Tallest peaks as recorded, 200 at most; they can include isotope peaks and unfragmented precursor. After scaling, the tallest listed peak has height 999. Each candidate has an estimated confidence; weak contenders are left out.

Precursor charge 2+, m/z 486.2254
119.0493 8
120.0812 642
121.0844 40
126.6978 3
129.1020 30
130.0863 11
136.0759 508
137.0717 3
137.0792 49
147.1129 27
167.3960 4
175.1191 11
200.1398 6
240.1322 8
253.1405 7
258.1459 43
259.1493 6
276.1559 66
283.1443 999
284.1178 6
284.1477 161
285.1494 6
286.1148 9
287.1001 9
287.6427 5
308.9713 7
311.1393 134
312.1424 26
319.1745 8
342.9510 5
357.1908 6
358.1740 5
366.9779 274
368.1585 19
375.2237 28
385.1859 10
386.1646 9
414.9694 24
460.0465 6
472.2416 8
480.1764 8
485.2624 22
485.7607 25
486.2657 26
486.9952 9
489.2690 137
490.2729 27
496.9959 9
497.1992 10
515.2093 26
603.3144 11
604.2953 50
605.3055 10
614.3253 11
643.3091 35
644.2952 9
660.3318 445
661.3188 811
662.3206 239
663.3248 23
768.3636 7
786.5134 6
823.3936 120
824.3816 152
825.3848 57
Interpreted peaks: 147.1129: y1 | 276.1559: y2 | 375.2237: y3 | 489.2690: y4 | 604.2953: y5 | 661.3188: y6 | 824.3816: y7 | 311.1393: b2 | 368.1585: b3 | 129.1020: y1-H2O | 130.0863: y1-NH3 | 258.1459: y2-H2O | 472.2416: y4-NH3 | 643.3091: y6-H2O | 644.2952: y6-NH3 | 283.1443: a2 | 287.1001: int GN[+0.9840]N | 386.1646: int GN[+0.9840]NV | 120.0812: immonium F | 136.0759: immonium Y | 121.0844: immonium F 13C | 137.0792: immonium Y 13C | 259.1493: y2-H2O 13C | 284.1477: a2 13C | 285.1494: a2 13C2 | 312.1424: b2 13C | 490.2729: y4 13C | 662.3206: y6 13C | 663.3248: y6 13C2 | 825.3848: y7 13C
Best candidate: FYGN[+0.9840]NVEK
Confidence: 0.95
Theoretical neutral mass: 970.4396 Da | Precursor error: -3.5 ppm | Matched intensity: 79% | Cleavages seen: 7 of 7 | Measured neutral mass: 970.436 Da | Residues the ladder does not order: none

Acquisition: Sample organism: Homo sapiens. Enzyme: trypsin. Which fragmentation method? HCD.